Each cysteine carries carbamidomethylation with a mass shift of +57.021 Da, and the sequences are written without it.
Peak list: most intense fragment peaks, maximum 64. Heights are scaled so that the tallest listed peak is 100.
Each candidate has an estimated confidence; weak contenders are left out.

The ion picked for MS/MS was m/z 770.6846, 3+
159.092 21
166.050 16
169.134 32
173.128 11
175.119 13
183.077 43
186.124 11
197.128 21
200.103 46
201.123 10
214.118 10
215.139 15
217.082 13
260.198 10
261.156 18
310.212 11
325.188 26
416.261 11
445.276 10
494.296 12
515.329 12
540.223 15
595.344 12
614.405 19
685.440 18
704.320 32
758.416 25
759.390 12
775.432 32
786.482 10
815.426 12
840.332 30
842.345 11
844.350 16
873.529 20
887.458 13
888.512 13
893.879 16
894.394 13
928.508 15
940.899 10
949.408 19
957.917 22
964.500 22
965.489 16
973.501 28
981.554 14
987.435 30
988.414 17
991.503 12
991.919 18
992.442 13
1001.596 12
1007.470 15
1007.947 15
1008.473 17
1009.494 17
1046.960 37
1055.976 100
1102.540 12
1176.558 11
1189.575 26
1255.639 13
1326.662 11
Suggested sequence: AQPVQVAEGSEPDGFWEALGGK plus a potassium ion in place of a proton (+37.956 Da), site not determined - uncertain
Precursor neutral mass: 2309.032 Da
Peak annotations: 261.156 -> y(3) | 445.276 -> y(5) | 964.500 -> y(9) | 1176.558 -> y(11) | 844.350 -> y(16)(2+) | 893.879 -> y(17)(2+) | 957.917 -> y(18)(2+) | 1007.470 -> y(19)(2+) | 1055.976 -> y(20)(2+) | 704.320 -> y(20)(3+) | 200.103 -> b(2) | 186.124 -> y(2)-18 | 949.408 -> y(18)-17(2+) | 1046.960 -> y(20)-18(2+) | 183.077 -> b(2)-17 | 325.188 -> int. QPV | 159.092 -> Imm-W

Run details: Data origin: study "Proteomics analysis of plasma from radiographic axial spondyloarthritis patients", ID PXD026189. Source organism: Homo sapiens. Sample conditions: material: depleted plasma; treatment: adalimumab; clinical group: axial spondyloarthritis, responder. The proteins had been digested by trypsin. Instrument | Q Exactive HF.